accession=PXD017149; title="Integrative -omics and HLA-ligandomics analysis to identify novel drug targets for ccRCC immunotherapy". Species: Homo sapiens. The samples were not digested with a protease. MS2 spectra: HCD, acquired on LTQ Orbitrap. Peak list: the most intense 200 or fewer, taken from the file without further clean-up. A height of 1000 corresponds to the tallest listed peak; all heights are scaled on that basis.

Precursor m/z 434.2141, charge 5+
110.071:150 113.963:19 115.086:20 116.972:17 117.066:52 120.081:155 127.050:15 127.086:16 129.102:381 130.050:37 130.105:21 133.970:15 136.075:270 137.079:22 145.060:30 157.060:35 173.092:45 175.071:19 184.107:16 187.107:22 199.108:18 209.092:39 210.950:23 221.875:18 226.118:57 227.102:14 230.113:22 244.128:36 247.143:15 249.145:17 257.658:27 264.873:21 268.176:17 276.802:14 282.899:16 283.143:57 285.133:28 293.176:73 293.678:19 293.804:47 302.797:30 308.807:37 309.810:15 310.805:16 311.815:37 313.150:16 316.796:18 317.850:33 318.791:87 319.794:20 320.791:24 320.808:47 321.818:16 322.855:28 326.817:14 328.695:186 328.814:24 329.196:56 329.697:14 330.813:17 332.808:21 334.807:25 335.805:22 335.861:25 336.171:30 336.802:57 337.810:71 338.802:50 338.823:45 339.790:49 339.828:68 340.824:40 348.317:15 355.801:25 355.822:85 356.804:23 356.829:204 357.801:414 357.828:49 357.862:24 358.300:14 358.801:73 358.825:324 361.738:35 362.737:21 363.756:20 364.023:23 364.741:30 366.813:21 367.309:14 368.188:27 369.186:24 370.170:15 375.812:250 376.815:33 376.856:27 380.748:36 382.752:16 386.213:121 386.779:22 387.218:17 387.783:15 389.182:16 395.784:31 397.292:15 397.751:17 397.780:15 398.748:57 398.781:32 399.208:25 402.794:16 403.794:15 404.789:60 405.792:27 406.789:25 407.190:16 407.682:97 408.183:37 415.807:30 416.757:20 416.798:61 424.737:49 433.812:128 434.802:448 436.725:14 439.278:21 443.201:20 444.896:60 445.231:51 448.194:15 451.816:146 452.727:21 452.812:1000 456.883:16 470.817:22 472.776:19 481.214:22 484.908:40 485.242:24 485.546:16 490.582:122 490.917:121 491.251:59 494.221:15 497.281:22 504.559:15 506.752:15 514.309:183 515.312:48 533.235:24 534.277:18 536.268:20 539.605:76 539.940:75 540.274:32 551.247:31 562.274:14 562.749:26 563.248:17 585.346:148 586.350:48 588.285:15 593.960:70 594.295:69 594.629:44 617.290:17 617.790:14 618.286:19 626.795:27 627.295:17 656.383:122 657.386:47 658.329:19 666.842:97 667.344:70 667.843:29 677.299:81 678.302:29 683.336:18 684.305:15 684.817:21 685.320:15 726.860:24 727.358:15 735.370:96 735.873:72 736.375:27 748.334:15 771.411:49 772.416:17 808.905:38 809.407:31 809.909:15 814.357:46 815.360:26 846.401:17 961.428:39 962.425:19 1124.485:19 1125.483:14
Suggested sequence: GSDKYFHARGNYDAAKRGPG, 99%
Chemical formula: C94H139N31O29
Calculated monoisotopic mass: 2166.0355 Da
Precursor error: -0.6 ppm
Cleavages seen: 14 of 19
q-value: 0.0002
Precursor neutral mass: 2166.034 Da
Stretches of unproven order: G1-S2, D3-K4, A8-R9, G10-N11, P19-G20
Fragment matches: 110.071 [immonium H], 117.066 [a2], 120.081 [immonium F], 127.050 [b2-H2O], 136.075 [immonium Y], 137.079 [immonium Y+i], 145.060 [b2], 173.092 [y2], 230.113 [y3], 249.145 [y5-NH3^2], 257.658 [y5^2], 293.176 [y6^2], 293.678 [y6^2+i], 328.695 [y7^2], 329.196 [y7^2+i], 329.697 [y7^2+2i], 369.186 [y11^3], 370.170 [b4-H2O], 386.213 [y4], 387.218 [y4+i], 399.208 [internal ARGN], 407.190 [internal DKY], 439.278 [internal KRGP], 444.896 [y13^3], 445.231 [y13^3+i], 448.194 [internal YFH], 490.582 [y14^3], 490.917 [y14^3+i], 491.251 [y14^3+2i], 494.221 [internal SDKY], 497.281 [y5-NH3], 504.559 [b13^3], 514.309 [y5], 515.312 [y5+i], 533.235 [b5-H2O], 539.605 [y15^3], 539.940 [y15^3+i], 540.274 [y15^3+2i], 551.247 [b5], 585.346 [y6], 586.350 [y6+i], 593.960 [y16^3], 594.295 [y16^3+i], 594.629 [y16^3+2i], 617.290 [b11^2], 617.790 [b11^2+i], 618.286 [b11^2+2i], 656.383 [y7], 657.386 [y7+i], 658.329 [y13-NH3^2], 666.842 [y13^2], 667.344 [y13^2+i], 667.843 [y13^2+2i], 726.860 [y14-NH3^2], 727.358 [y14-NH3^2+i], 735.370 [y14^2], 735.873 [y14^2+i], 736.375 [y14^2+2i], 771.411 [y8], 772.416 [y8+i], 808.905 [y15^2], 809.407 [y15^2+i], 809.909 [y15^2+2i]